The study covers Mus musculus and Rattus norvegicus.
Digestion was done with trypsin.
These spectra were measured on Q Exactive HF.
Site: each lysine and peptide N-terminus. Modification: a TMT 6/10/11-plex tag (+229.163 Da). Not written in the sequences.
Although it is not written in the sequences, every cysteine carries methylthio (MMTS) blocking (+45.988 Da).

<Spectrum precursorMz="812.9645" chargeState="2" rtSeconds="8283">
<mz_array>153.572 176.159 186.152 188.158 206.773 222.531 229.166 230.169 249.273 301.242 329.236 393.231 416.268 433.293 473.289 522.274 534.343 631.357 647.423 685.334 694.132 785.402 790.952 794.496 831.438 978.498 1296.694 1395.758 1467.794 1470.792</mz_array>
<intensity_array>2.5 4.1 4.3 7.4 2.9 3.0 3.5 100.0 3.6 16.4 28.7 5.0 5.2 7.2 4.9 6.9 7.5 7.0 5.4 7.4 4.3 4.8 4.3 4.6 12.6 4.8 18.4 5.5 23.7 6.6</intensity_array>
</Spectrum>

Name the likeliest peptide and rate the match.
1. VSGGTAEFITGK: near certain, 99%

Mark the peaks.
433.29 y2, 534.34 y3, 647.42 y4, 794.50 y5, 1296.69 y11, 329.24 b1, 416.27 b2, 473.29 b3, 631.36 b5, 831.44 b7, 978.50 b8, 301.24 a1, 230.17 tag ion

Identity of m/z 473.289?
m/z 473.289 is identified as b3, representing the first 3 residues (VSG), charge 1+.

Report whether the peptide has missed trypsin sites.
No missed cleavages.

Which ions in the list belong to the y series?
y2, y3, y4, y5 and y11.

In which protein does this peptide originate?
von Willebrand factor A domain-containing protein 5A (Vwa5a, Q75WE7, Rattus norvegicus), residues 436 to 447 (shared; other genes: 1).